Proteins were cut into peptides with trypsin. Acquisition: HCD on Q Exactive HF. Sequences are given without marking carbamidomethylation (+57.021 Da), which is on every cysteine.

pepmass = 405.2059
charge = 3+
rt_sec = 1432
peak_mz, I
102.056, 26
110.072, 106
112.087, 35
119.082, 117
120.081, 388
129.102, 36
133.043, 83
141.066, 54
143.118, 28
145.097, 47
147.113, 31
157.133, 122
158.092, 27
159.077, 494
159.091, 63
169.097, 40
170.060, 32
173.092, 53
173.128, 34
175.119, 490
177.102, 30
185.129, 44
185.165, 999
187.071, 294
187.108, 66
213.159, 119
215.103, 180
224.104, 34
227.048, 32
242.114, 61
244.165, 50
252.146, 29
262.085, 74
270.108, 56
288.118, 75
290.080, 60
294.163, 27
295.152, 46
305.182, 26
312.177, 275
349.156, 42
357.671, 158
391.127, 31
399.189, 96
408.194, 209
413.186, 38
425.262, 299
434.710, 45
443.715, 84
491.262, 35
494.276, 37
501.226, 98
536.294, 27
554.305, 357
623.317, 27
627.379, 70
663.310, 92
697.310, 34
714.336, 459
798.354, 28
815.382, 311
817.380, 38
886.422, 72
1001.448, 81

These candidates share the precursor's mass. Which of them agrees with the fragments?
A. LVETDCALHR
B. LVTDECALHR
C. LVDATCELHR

The peptide is LVDATCELHR (C).

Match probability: 99%
Fragment annotation: E immonium at 102.056, H immonium at 110.072, R-NH3 immonium at 112.087, C(cam) immonium at 133.043, int AT-CO at 145.097, y1-NH3 at 158.092, int DA-CO at 159.077, int AT at 173.092, y1 at 175.119, a2 at 185.165, int DA at 187.071, int VD-CO at 187.108, b2 at 213.159, int VD at 215.103, int TC at 262.085, int DAT-H2O at 270.108, int DAT at 288.118, int CE at 290.080, y2-NH3 at 295.152, y2 at 312.177, y5-NH3++ at 349.156, y5++ at 357.671, int TCE at 391.127, y6-H2O++ at 399.189, y6++ at 408.194, y3 at 425.262, y7-H2O++ at 434.710, y7++ at 443.715, y8++ at 501.226, y4-H2O at 536.294, y4 at 554.305, y5-NH3 at 697.310, y5 at 714.336, y6-NH3 at 798.354, y6 at 815.382, y7 at 886.422, y8 at 1001.448